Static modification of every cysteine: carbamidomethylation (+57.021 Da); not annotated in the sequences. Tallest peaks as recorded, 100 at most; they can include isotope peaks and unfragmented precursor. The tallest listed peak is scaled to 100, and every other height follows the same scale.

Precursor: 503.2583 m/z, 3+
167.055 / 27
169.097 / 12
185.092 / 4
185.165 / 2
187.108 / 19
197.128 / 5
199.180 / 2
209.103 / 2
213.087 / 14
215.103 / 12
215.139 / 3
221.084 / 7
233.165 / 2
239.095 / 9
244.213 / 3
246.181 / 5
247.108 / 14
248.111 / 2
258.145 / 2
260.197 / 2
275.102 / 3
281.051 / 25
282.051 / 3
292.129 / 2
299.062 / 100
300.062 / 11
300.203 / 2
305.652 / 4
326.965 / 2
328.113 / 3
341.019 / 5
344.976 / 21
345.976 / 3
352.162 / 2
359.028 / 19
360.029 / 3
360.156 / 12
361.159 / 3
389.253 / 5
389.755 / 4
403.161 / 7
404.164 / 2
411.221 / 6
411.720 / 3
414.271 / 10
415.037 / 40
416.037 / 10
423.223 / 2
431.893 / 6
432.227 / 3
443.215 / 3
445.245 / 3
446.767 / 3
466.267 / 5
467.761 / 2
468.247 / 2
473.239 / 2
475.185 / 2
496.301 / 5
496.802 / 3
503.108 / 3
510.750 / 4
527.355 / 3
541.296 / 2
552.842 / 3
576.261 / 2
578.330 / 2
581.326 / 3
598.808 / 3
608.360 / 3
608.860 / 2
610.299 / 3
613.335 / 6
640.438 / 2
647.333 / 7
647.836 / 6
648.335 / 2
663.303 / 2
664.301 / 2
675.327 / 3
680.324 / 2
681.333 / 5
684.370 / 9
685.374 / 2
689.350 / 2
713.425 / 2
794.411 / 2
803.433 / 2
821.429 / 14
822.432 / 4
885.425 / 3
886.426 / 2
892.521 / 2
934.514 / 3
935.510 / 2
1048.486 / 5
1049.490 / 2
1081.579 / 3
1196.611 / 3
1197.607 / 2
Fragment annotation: 187.108 = a2; 215.103 = b2; 246.181 = y2; 411.221 = y7 2+; 411.720 = y7 2+ isotope; 431.893 = y11 3+; 432.227 = y11 3+ isotope; 466.267 = y4; 467.761 = y8 2+; 541.296 = y9 2+; 598.808 = y10 2+; 613.335 = y5; 647.333 = y11 2+; 647.836 = y11 2+ isotope; 648.335 = y11 2+ 2nd isotope; 681.333 = b12 2+; 684.370 = y6; 685.374 = y6 isotope; 821.429 = y7; 822.432 = y7 isotope; 934.514 = y8; 935.510 = y8 isotope; 1081.579 = y9; 1196.611 = y10; 1197.607 = y10 isotope
ID: VDPDFIHAFGYVK (firm)
Mods: none | Chemical formula: C73H102N16O19 | Precursor mass error: +1.6 ppm | Share of listed intensity explained: 21% | Bonds covered: 10 of 12 | Protein match: fumarate hydratase (EHI_150390, C4M220) | Species: Entamoeba histolytica | Precursor neutral mass: 1506.753 Da

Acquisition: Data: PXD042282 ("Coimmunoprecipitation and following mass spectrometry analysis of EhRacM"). The biological source of the sample is Entamoeba histolytica HM-1:IMSS. Recorded for this sample: strain: HM-1:IMSS; material: trophozoites; genotype: HA-EhRacM overexpression; treatment: DSP crosslinking; medium: BIS medium; extract: anti-HA co-immunoprecipitation eluate. Protease for the digest: trypsin. The instrument in this experiment was Orbitrap Fusion Lumos.